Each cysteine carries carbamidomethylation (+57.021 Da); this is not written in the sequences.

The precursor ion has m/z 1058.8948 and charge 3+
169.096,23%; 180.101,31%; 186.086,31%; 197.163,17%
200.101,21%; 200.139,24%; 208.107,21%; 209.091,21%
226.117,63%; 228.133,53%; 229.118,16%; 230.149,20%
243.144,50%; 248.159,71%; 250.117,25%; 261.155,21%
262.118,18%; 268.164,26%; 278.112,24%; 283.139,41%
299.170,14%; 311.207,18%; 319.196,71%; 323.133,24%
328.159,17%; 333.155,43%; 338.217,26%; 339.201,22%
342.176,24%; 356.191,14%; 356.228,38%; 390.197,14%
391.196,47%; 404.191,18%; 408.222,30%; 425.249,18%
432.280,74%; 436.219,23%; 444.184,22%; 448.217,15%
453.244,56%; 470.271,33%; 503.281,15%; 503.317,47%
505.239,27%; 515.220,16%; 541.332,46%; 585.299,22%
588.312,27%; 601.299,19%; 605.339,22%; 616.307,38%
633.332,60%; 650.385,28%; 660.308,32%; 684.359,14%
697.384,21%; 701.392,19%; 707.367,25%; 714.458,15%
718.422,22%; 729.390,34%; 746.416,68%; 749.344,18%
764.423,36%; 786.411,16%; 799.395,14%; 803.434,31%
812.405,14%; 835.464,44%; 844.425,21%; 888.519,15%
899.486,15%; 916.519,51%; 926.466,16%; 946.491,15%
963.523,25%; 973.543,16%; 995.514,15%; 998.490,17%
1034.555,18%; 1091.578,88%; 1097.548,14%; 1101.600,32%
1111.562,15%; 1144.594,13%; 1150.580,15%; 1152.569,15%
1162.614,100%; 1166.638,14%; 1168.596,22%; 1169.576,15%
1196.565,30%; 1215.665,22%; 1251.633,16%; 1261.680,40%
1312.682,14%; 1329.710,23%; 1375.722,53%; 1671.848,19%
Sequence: KNLNYIGLGQLDLDNKNVAGAQANFALATK 0.99
Modifications: none | Formula: C140H228N40O44 | Calculated monoisotopic mass: 3173.6833 Da | Precursor mass error: -6.5 ppm | From protein: TPR repeat-containing protein (Fjoh_0488, A5FMN9) | Position in protein: 86-115 | Organism: Flavobacterium johnsoniae | Residues whose order the peaks leave open: K1-N2, L11-D12, L13-N15, T29-K30
Interpreted peaks:
186.086 int GQ
200.101 int AQ
200.139 int NL-28
226.117 b2-17
228.133 int NL
229.118 int LD
230.149 y2-18
243.144 b2
248.159 y2
250.117 int NY-28
262.118 int NF
278.112 int NY
299.170 int LGQ
319.196 y3
328.159 int AGAQ
333.155 int ANF
338.217 b3-18
339.201 b3-17
342.176 int NLN
356.191 int GLGQ
356.228 b3
391.196 int LNY
404.191 int ANFA
432.280 y4
448.217 int NYIG
453.244 b4-17
470.271 b4
503.317 y5
505.239 int NLNY
605.339 a5
616.307 b5-17
633.332 b5
650.385 y6
718.422 a6
729.390 b6-17
746.416 b6
764.423 y7
786.411 b7-17
803.434 b7
835.464 y8
899.486 b8-17
916.519 b8
946.491 y9-17
963.523 y9
973.543 b9
1034.555 y10
1091.578 y11
1101.600 b10
1162.614 y12
1261.680 y13
1312.682 b12-17
1329.710 b12
1375.722 y14
1671.848 b15

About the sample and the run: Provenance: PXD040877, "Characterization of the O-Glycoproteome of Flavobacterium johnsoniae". Organism: Flavobacterium johnsoniae UW101. The sample: strain: UW101; material: soluble fraction; extract: SDS-PAGE gel bands, trypsin digest. Digested with trypsin. The instrument used was Orbitrap Fusion Lumos.